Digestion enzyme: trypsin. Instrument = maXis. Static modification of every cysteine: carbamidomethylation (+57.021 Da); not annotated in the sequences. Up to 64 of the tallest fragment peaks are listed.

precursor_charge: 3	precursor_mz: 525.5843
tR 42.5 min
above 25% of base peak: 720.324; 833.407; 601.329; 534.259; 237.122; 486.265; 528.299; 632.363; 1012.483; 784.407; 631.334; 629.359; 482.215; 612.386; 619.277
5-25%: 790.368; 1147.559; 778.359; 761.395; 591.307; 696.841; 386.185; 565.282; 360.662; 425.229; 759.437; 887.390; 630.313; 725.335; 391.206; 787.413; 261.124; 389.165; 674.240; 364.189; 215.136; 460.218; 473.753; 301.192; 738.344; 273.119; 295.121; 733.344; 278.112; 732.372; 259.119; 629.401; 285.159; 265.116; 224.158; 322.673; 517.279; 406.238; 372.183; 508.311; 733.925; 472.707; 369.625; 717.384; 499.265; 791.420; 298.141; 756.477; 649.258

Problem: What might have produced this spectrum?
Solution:
- YTYNSLLTHFCR (confident)

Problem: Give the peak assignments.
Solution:
482.215 y3
619.277 y4
720.324 y5
360.662 y5 2+
833.407 y6
473.753 y7 2+
1147.559 y9
265.116 b2
565.282 y9-H2O 2+
237.122 a2
499.265 int(LTHF)

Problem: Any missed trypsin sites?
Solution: Missed sites: 0.

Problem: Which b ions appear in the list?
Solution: b2.

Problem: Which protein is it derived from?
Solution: Pentatricopeptide repeat-containing protein At3g53700, chloroplastic (MEE40, Q9LFF1), residues 541 to 552 (not unique: other genes encoding it, 3).

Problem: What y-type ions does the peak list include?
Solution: y3, y4, y5, y6, y7 and y9.